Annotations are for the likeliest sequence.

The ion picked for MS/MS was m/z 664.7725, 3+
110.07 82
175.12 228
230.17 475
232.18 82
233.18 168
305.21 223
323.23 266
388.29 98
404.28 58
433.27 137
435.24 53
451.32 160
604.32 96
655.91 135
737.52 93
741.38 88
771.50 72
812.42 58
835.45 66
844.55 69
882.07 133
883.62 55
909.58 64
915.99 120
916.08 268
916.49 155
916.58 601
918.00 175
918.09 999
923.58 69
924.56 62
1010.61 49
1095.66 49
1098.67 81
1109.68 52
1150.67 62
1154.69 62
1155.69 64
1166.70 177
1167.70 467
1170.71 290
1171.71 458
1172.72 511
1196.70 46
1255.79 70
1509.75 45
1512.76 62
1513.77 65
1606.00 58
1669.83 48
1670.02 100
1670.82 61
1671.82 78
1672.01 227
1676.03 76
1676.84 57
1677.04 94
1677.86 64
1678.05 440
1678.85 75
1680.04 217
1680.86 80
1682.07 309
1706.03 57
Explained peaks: 451.32 = y1; 883.62 = y2; 1255.79 = y6; 737.52 = b1; 923.58 = b3; 1010.61 = b4; 1109.68 = b5; 771.50 = b6++; 305.21 = tag ion
Leading candidate: (tmtpro)-K(tmtpro)GESVK(tmtpro)K(tmtpro)
Reliability: high, 90%
Modified residues: a TMTpro tag on the N-terminus, a TMTpro tag on K1, a TMTpro tag on K6 and a TMTpro tag on K7 | Calculated monoisotopic mass: 1991.2885 Da | Error: +3.6 ppm | Bond coverage: 5 of 6 | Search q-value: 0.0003 | From protein: Poly(rC)-binding protein 2 (PCBP2, Q15366) | Position in protein: 32-38 | Neutral mass: 1991.296 Da | Residues whose order the peaks leave open: G2-E3

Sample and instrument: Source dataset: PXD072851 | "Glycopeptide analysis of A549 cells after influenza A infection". Sample conditions: organism: Homo sapiens; influenza A virus; strain: A549; material: cells; fraction: F14. Enzymatic digestion was performed using trypsin. Precursors were fragmented using HCD.